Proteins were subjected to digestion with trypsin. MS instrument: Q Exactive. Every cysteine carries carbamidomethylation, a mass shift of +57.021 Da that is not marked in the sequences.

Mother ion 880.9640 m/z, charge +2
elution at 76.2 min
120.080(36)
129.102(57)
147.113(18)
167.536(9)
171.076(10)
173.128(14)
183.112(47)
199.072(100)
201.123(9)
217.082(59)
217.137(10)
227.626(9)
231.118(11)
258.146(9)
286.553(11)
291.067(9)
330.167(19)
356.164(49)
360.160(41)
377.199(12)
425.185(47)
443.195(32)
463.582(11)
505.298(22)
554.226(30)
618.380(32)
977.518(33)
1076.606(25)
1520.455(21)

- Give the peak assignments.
  y1 +K 147.113; y3 +TE 377.199; y4 +K 505.298; y5 +L 618.380; y8 +MLD 977.518; y9 +V 1076.606; b3 +(pyro)-QML 356.164; b4 +S 443.195; y1-H2O 129.102; y2-H2O 258.146; b4-H2O 425.185; b5-H2O 554.226; internal LSE 330.167; internal MLD 360.160

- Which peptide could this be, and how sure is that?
  1. (pyro)-QMLSEIVMLDLKTEK, probability 99%

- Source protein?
  P83100 family protein (TPHV1_40016, A0A0B7GVL0, Treponema phagedenis), residues 402 to 416 (other genes whose proteins hold it: 1).

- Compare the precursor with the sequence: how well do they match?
  Calculated m/z 880.9623 implies an error of +2.0 ppm.

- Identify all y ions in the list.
  y1, y3, y4, y5, y8 and y9.

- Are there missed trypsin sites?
  The chain stayed uncut after K12, which makes 1.